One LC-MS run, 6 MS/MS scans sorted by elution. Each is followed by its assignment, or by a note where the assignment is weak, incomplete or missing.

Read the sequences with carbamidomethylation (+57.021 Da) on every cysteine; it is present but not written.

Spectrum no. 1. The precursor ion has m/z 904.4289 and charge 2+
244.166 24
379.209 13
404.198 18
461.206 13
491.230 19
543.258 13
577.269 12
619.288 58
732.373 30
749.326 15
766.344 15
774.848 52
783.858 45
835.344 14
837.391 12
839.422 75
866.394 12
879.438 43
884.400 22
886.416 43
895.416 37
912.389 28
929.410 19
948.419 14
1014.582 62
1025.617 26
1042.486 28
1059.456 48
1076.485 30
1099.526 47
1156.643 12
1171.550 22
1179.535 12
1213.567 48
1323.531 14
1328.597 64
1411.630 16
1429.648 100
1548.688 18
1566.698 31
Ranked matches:
1. QLHTDNGYFIGASCPK: firm, 99%
Chemical formula: C79H118N22O25S
Calculated monoisotopic mass: 1806.8359 Da
Order taken from the database: Q1-L2, G11-A12, P15-K16
Peaks accounted for: {"244.166": "y2", "404.198": "y3", "491.230": "y4", "619.288": "y6", "732.373": "y7", "879.438": "y8", "1099.526": "y10", "1213.567": "y11", "1328.597": "y12", "1429.648": "y13", "1566.698": "y14", "783.858": "y14(2+)", "379.209": "b3", "766.344": "b7", "929.410": "b8", "1076.485": "b9", "1411.630": "y13-H2O", "1548.688": "y14-H2O", "774.848": "y14-H2O(2+)", "577.269": "b5-H2O", "749.326": "b7-NH3", "912.389": "b8-NH3", "1059.456": "b9-NH3", "1171.550": "b10-H2O", "895.416": "prec-H2O(2+)"}

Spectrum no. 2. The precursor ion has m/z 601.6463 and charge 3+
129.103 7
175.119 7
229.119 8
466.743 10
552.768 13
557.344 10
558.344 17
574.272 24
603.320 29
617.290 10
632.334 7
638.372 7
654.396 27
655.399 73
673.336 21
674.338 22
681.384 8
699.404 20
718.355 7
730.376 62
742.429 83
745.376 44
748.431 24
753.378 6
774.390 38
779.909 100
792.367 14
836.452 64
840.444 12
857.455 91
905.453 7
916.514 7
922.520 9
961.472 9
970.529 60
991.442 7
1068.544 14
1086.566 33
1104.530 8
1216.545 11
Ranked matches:
1. KLATDLGIMDPEEKDK: tentative, 60%
Peaks accounted for: {"745.376": "y6", "991.442": "y8", "1104.530": "y9", "552.768": "y9(2+)", "699.404": "b7", "129.103": "y1-H2O"}

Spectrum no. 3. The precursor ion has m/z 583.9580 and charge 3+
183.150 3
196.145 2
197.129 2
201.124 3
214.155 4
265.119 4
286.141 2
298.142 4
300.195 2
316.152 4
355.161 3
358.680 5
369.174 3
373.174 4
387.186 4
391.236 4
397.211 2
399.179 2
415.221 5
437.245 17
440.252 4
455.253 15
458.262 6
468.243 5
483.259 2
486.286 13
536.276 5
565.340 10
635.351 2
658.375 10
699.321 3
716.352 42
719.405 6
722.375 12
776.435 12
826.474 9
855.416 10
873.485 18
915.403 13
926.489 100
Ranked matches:
1. THNGAFTGEISVEM[Oxidation]IK: good, 90%
Chemical formula: C75H120N20O26S
Calculated monoisotopic mass: 1748.8403 Da
Organism: Toxoplasma gondii
Order taken from the database: T1-E9, E13-K16
Peaks accounted for: {"536.276": "y4", "635.351": "y5", "722.375": "y6", "915.403": "b9", "658.375": "y6-CH4SO"}

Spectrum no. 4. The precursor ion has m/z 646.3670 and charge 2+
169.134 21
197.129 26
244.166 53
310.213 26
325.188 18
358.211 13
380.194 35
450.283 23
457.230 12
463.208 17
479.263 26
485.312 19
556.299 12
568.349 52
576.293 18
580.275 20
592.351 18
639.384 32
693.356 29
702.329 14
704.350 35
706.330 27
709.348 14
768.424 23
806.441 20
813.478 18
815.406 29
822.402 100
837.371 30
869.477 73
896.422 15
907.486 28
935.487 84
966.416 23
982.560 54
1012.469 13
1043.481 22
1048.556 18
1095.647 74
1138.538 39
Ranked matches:
1. LEHVIDDIIPK: firm, 99%
Chemical formula: C59H98N14O18
Calculated monoisotopic mass: 1290.7184 Da
Organism: Toxoplasma gondii
Order taken from the database: L1-H3, P10-K11
Peaks accounted for: {"244.166": "y2", "813.478": "y7", "380.194": "b3", "479.263": "b4", "592.351": "b5", "822.402": "b7", "935.487": "b8", "907.486": "a8", "457.230": "internal-IDDI"}

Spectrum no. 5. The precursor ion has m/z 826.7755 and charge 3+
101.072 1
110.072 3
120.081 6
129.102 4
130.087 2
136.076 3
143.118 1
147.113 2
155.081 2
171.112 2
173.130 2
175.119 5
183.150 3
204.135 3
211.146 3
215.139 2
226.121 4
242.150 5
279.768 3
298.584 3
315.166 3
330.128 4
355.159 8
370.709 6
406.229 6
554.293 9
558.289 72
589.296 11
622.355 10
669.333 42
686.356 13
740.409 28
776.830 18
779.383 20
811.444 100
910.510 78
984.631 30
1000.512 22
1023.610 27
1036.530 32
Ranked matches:
1. HFGTLLAAVIQAEEALQQPGAEGK: good, 90%
Chemical formula: C110H176N30O35
Calculated monoisotopic mass: 2477.2914 Da
Organism: Toxoplasma gondii
Order taken from the database: H1-A7, Q11-Q17, P19-E22
Peaks accounted for: {"147.113": "y1", "204.135": "y2", "558.289": "y6", "686.356": "y7", "740.409": "b7", "370.709": "b7(2+)", "811.444": "b8", "406.229": "b8(2+)", "910.510": "b9", "1023.610": "b10", "129.102": "y1-H2O", "130.087": "y1-NH3", "315.166": "y3-H2O", "669.333": "y7-NH3", "143.118": "internal-AV-CO", "155.081": "internal-PG", "171.112": "internal-AV", "215.139": "internal-TL", "226.121": "internal-QP", "242.150": "internal-IQ", "330.128": "internal-AEE", "101.072": "immonium Q", "110.072": "immonium H", "120.081": "immonium F"}

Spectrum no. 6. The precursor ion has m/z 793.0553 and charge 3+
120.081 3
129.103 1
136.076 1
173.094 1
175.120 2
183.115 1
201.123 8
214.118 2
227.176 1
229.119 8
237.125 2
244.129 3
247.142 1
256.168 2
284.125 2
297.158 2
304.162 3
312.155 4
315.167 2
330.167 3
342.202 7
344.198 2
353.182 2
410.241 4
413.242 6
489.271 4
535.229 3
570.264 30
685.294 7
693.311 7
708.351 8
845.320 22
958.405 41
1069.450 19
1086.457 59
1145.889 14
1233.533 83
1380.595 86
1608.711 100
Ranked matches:
1. VETAAALIDLFFQLCDHEER: firm, 99%
Chemical formula: C105H161N27O34S
Calculated monoisotopic mass: 2376.1420 Da
Order taken from the database: V1-E2, A4-I8, D9-L10, H17-E18
Peaks accounted for: {"175.120": "y1", "304.162": "y2", "570.264": "y4", "685.294": "y5", "845.320": "y6", "958.405": "y7", "1086.457": "y8", "1233.533": "y9", "1380.595": "y10", "1608.711": "y12", "229.119": "b2", "330.167": "b3", "535.229": "y8-NH3(2+)", "312.155": "b3-H2O", "201.123": "a2", "173.094": "internal-TA", "214.118": "internal-AAA", "227.176": "internal-LI", "244.129": "internal-TAA", "256.168": "internal-AAL", "315.167": "internal-TAAA", "342.202": "internal-LID", "413.242": "internal-ALID", "489.271": "internal-IDLF", "120.081": "immonium F"}

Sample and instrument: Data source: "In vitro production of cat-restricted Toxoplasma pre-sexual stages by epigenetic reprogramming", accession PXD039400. The study covers Homo sapiens and Toxoplasma gondii RH. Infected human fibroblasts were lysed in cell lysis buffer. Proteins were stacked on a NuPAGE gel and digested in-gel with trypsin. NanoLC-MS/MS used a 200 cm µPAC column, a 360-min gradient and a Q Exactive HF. Sample details: strain: RH AP2XII-1 mAID / AP2XI-2 mAID; material: infected human foreskin fibroblast cells; genotype: AP2XII-1 and AP2XI-2 conditional double knockdown (auxin-inducible degron); treatment: indole-3-acetic acid (AP2 depletion); time: 48 h; medium: DMEM with 10% fetal bovine serum. The protease here was trypsin. The data come from Q Exactive HF.